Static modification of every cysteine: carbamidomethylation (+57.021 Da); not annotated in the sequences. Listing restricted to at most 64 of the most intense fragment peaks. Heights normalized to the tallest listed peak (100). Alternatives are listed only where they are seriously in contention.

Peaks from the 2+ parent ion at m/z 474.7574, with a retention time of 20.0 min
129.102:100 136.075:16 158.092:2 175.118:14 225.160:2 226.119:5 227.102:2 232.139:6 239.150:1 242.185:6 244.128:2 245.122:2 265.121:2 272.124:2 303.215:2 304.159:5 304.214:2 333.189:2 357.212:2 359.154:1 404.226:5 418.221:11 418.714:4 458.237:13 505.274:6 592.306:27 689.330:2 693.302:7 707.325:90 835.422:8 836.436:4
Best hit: IKDSTAASR [99%]
Modifications: none
Elemental formula: C38H69N13O15
Monoisotopic mass: 947.5036 Da
Precursor error: -3.5 ppm
Bonds covered: 7 of 8
Protein match: Phosphatidylinositol-binding clathrin assembly protein (Picalm, O55012)
Location: 290-298
Protein's organism: Rattus norvegicus
Order not shown by the fragments: A7-S8
Ions assigned:
- 707.325: y7+
- 592.306: y6+
- 175.118: y1+
- 418.221: y8++
- 835.422: y8+
- 505.274: y5+
- 242.185: b2+
- 404.226: y4+
- 158.092: y1-NH3+
- 244.128: internal-KD
- 333.189: y3+
- 357.212: b3+
- 245.122: y2-NH3+
- 689.330: y7-H2O+
- 225.160: b2-NH3+

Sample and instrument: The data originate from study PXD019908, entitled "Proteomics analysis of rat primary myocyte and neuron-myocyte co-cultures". Biological source: Rattus norvegicus. Proteins were digested with trypsin. MS used: Q Exactive.